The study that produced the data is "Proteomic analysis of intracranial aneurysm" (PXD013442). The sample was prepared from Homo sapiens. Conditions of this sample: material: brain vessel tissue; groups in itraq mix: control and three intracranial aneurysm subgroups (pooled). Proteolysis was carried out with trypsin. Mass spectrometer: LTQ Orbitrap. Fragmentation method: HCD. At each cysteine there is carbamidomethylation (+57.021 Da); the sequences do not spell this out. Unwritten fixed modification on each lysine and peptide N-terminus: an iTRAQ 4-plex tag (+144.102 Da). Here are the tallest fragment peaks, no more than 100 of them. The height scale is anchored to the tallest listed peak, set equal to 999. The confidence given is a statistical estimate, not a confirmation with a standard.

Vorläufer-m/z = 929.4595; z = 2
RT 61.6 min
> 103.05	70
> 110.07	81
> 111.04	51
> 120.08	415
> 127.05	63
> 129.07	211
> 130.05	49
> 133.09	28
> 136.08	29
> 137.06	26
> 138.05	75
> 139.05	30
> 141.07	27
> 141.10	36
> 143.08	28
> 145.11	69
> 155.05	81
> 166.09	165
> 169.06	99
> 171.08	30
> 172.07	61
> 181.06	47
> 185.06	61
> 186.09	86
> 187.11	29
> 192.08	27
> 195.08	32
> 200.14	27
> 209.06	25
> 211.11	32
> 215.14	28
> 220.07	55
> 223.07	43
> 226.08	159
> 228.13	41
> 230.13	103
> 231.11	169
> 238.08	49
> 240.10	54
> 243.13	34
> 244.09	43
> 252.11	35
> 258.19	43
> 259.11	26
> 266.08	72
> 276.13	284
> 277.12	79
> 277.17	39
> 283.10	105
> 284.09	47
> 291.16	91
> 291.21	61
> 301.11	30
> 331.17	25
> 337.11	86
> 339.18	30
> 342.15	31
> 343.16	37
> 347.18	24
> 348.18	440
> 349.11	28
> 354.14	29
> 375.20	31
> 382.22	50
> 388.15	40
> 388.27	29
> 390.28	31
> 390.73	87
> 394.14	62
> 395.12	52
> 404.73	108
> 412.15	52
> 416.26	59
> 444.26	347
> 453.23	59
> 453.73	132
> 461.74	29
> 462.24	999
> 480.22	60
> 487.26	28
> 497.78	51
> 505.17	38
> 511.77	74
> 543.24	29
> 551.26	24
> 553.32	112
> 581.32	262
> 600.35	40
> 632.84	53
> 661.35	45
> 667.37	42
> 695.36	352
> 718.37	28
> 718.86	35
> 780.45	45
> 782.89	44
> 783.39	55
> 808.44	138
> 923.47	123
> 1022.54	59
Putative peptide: LGEHNIDVLEGNEQF [99%]
Modifications: only the fixed ones | Calculated monoisotopic mass: 1856.9026 Da | Share of listed intensity explained: 58% | Bond coverage: 12 of 14 | Protein: Trypsin (P00761) | Species: Sus scrofa
Ion assignments:
Imm-H: 110.07
Imm-F: 120.08
whole tag: 145.11
y1: 166.09
GN internal: 172.07
NI-CO internal: 200.14
LE-CO internal: 215.14
NE-H2O internal: 226.08
NI internal: 228.13
LE internal: 243.13
NE internal: 244.09
HN internal: 252.11
b1: 258.19
y2-H2O: 276.13
y2-NH3: 277.12
EGN-H2O internal: 283.10
EGN internal: 301.11
NID internal: 343.16
a3: 416.26
b3: 444.26
b7-H2O++: 453.23
b7-NH3++: 453.73
b7++: 462.24
HNID internal: 480.22
b8++: 511.77
a4: 553.32
b4: 581.32
b10++: 632.84
b11++: 661.35
a5: 667.37
b5: 695.36
b12++: 718.37
b12++ isotope: 718.86
a6: 780.45
b13++: 782.89
b13++ isotope: 783.39
b6: 808.44
b7: 923.47
b8: 1022.54